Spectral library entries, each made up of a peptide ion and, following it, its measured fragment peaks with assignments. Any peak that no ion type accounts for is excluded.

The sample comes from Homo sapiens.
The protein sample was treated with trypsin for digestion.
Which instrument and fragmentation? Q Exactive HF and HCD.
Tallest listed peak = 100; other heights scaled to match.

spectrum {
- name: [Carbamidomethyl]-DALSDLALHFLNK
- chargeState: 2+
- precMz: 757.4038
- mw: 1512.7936
110.071 : 11.8 (H immonium)
120.081 : 13.4 (F immonium)
129.102 : 20.3 (y1-H2O+)
130.085 : 5.7 (y1-NH3+)
145.061 : 11.4 (a1+)
147.112 : 17.4 (y1+)
173.055 : 7.8 (b1+)
185.129 : 5.5 (AL internal)
201.122 : 6.6 (LS internal)
216.098 : 88.3 (a2+)
228.134 : 9.8 (LN internal)
244.093 : 100.0 (b2+)
261.156 : 16.7 (y2+)
357.179 : 19.2 (b3+)
374.238 : 9.7 (y3+)
521.308 : 13.1 (y4+)
559.230 : 11.4 (b5+)
658.362 : 21.7 (y5+)
771.453 : 11.5 (y6+)
842.483 : 16.1 (y7+)
955.571 : 11.1 (y8+)
1070.598 : 8.9 (y9+)
1140.591 : 6.3 (b10+)
1157.621 : 36.2 (y10+)
1253.665 : 5.8 (b11+)
1270.719 : 20.6 (y11+)
}
Est. probability: 0.85

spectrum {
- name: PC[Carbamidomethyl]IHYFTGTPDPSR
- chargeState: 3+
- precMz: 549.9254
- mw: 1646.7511
120.081 : 54.1 (F immonium)
133.042 : 6.1 (C(cam) immonium)
136.076 : 100.0 (Y immonium)
175.119 : 51.0 (y1+)
258.090 : 9.5 (b2+)
286.143 : 18.2 (y5++)
336.151 : 6.8 (b5++)
359.203 : 90.8 (y3+)
371.173 : 6.1 (b3+)
474.229 : 8.3 (y4+)
508.232 : 22.8 (b4+)
571.283 : 35.1 (y5+)
671.302 : 12.1 (b5+)
729.353 : 11.8 (y7+)
830.400 : 13.5 (y8+)
}
Est. probability: 0.99